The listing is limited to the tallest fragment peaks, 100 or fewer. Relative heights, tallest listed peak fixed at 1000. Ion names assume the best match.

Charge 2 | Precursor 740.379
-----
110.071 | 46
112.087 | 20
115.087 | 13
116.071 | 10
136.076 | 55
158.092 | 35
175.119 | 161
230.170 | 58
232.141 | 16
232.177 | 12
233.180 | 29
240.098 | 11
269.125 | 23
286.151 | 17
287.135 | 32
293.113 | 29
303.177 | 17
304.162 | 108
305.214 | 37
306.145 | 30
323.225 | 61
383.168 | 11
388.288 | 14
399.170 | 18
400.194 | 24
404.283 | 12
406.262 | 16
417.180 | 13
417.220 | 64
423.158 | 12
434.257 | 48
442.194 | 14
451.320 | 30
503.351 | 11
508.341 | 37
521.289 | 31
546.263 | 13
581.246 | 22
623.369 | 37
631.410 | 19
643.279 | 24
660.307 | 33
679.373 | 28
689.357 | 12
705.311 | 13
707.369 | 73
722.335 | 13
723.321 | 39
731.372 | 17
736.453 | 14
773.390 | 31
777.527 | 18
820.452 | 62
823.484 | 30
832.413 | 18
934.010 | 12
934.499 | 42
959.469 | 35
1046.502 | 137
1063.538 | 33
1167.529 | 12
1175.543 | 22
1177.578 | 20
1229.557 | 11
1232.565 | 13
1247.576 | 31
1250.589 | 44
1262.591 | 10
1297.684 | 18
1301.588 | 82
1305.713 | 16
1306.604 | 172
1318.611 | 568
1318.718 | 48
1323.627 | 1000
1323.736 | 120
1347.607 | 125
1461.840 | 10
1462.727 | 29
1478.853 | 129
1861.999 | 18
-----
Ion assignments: 175.119 [y1]; 1046.502 [y8]; 707.369 [b3]; 417.220 [y3]; 820.452 [b4]; 434.257 [b1]; 934.499 [b5]; 305.214 [cleaved tag]; 959.469 [y7]; 158.092 [y1-NH3]; 1063.538 [b6]; 660.307 [y5]; 521.289 [b2]; 773.390 [y6]; 679.373 [a3]; 400.194 [y3-NH3]; 643.279 [y5-NH3]; 112.087 [immonium R-NH3]; 1177.578 [b7]; 731.372 [precursor-H2O²⁺]; 286.151 [y2-NH3]; 303.177 [y2]; 406.262 [a1]; 546.263 [y4]; 689.357 [b3-H2O]
Possible peptides:
  (tmtpro)-ESWLNENQR: 99%
Mods: a TMTpro tag on the N-terminus
Molecular formula: C57[13C]7H99N17[15N]2O21
Monoisotopic mass: 1478.7438 Da
Bond coverage: 8 of 8
Organism: Rattus norvegicus
Stretches of unproven order: none

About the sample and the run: Species: Rattus norvegicus. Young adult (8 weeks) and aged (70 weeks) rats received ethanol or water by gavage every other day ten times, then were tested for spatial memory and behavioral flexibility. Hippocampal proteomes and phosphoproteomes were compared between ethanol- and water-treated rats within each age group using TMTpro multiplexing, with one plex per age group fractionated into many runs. The sample: material: hippocampus; time: young adult (8 weeks old at start); tmt mix: ethanol gavage and water gavage rats; fraction: 18. The proteins were cleaved with trypsin. Acquisition instrument: Q Exactive HF.